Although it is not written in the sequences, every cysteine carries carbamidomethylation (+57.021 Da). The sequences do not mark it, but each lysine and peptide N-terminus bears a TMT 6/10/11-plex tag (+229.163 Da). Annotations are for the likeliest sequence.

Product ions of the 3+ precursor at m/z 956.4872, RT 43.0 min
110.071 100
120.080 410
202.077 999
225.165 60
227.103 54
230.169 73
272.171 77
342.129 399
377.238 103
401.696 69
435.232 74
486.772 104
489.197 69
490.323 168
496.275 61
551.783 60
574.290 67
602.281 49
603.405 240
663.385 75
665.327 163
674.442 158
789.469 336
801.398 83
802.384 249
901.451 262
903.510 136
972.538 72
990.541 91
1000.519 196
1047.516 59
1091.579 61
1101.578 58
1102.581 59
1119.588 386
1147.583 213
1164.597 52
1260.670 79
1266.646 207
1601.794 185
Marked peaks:
272.17,y2+
435.23,y3+
665.33,y5+
802.38,y6+
401.70,y6++
901.45,y7+
1000.52,y8+
1147.58,y9+
574.29,y9++
1260.67,y10+
1601.79,y13+
801.40,y13++
377.24,b1+
490.32,b2+
603.41,b3+
674.44,b4+
789.47,b5+
903.51,b6+
990.54,b7+
1119.59,b8+
1266.65,b9+
972.54,b7-H2O+
1101.58,b8-H2O+
227.10,int PE
342.13,int PED
489.20,int FPED
602.28,int PEDLF
110.07,imm H
120.08,imm F
230.17,whole tag
1102.58,b8-H2O+ M+1
Candidates, best first:
- FLLADNSEFPEDLFVVHTEYPR | 0.99
Molecular formula: C131[13C]4H196N29[15N]O39
Calculated mass: 2866.4381 Da
Error: +0.6 ppm
Explained intensity: 76%
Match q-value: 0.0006
Precursor neutral mass: 2866.440 Da
Order taken from the database: P10-D12, T18-E19, P21-R22

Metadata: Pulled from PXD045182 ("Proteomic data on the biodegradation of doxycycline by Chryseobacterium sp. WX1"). The biological material was derived from Chryseobacterium sp. P567. The sample: strain: WX1; material: cells; time: 24 h; medium: doxycycline degradation medium. Enzyme used for proteolysis: trypsin. The instrument was Orbitrap Exploris 480, and the fragmentation method was HCD.